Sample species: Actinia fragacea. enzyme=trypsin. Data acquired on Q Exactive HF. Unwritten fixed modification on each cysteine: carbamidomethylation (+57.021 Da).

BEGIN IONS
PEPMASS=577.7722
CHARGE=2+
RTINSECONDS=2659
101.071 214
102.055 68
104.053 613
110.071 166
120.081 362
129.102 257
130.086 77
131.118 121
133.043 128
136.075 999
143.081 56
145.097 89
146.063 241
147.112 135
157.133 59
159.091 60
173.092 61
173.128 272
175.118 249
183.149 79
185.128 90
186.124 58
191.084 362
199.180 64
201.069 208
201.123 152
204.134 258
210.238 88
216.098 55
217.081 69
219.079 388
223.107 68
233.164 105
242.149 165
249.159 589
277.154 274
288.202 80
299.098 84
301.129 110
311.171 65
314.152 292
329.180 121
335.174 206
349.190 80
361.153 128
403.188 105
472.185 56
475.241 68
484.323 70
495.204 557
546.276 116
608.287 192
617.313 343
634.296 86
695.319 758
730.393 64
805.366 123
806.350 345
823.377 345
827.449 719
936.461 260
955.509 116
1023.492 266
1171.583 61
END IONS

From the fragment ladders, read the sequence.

A precursor at m/z 577.7722 with charge 2+ means a neutral mass of 1153.530 Da.

y series | from C-terminus | start H2O + H+ (19.018):
y1 147.112: +128.094 = K
y2 204.134: +57.022 = G
y3 335.174: +131.040 = M
y4 495.204: +160.030 = C(+57.02)
y5 608.287: +113.083 = L/I
y6 695.319: +87.032 = S
y7 823.377: +128.058 = Q
y8 936.461: +113.084 = L/I
y9 1023.492: +87.031 = S
Final y -> MH+: 131.05 = M

Peptide matched to the spectrum: MSLQSICMGK, computed mass 1153.529 Da. The masses do not tell L from I, so that choice is not read from the ladders.

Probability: 0.99
Annotation:
m/z 695.319: y6
m/z 104.053: immonium M
m/z 495.204: y4
m/z 219.079: b2
m/z 191.084: a2
m/z 806.350: y7-NH3
m/z 823.377: y7
m/z 314.152: b3-H2O
m/z 173.128: internal SL-CO
m/z 1023.492: y9
m/z 936.461: y8
m/z 204.134: y2
m/z 129.102: y1-H2O
m/z 101.071: immonium Q
m/z 201.069: b2-H2O
m/z 335.174: y3
m/z 608.287: y5
m/z 242.149: internal LQ
m/z 201.123: internal SL
m/z 147.112: y1
m/z 133.043: immonium C(cam)
m/z 361.153: internal SIC
m/z 805.366: y7-H2O
m/z 329.180: internal SLQ
m/z 403.188: y7-H2O++
m/z 130.086: y1-NH3
m/z 311.171: internal SLQ-H2O
m/z 186.124: y2-H2O
m/z 216.098: internal QS